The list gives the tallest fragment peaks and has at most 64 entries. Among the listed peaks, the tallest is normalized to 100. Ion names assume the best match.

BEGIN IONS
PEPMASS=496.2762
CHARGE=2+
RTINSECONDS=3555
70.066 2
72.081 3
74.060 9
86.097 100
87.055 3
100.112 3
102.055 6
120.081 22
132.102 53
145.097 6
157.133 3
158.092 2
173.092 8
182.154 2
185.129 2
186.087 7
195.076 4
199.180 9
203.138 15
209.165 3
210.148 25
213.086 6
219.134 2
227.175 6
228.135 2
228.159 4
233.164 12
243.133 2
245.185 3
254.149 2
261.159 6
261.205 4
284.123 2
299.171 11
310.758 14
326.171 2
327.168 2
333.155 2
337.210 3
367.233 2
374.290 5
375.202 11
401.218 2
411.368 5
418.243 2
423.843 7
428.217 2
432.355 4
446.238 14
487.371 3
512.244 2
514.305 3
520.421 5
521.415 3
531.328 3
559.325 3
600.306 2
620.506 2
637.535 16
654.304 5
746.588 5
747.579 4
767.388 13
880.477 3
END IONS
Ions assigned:
m/z 86.097: immonium L/I
m/z 132.102: y1
m/z 120.081: immonium F
m/z 203.138: y2
m/z 446.238: b4
m/z 233.164: a2
m/z 299.171: LNA internal
m/z 375.202: b3
m/z 74.060: immonium T
m/z 173.092: TA internal
m/z 186.087: NA internal
m/z 261.159: b2
m/z 102.055: immonium E
m/z 145.097: TA-28 internal
m/z 559.325: b5
m/z 87.055: immonium N
m/z 531.328: a5
m/z 418.243: a4
m/z 228.135: LN internal
m/z 185.129: y2-18
m/z 158.092: NA-28 internal
m/z 243.133: IE internal
First choice: FLNAIETAL, probability 99%
Molecular formula: C46H74N10O14
Mass error: -0.8 ppm
Matched intensity: 60%
Bond coverage: 6 of 8
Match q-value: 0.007
From protein: Dynein axonemal heavy chain 11 (DNAH11, Q96DT5)
Location: 3524-3532
Order not shown by the fragments: F1-L2, E6-T7

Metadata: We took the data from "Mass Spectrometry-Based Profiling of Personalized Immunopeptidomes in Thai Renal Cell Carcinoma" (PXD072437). In terms of species, the sample is from Homo sapiens. Conditions of this sample: material: kidney tumour tissue; clinical group: renal cell carcinoma; extract: HLA class I immunopeptides (W6/32 immunoprecipitation); fraction: 7. Data were acquired on peptides that had not been treated with a protease. The instrument used was Q Exactive HF.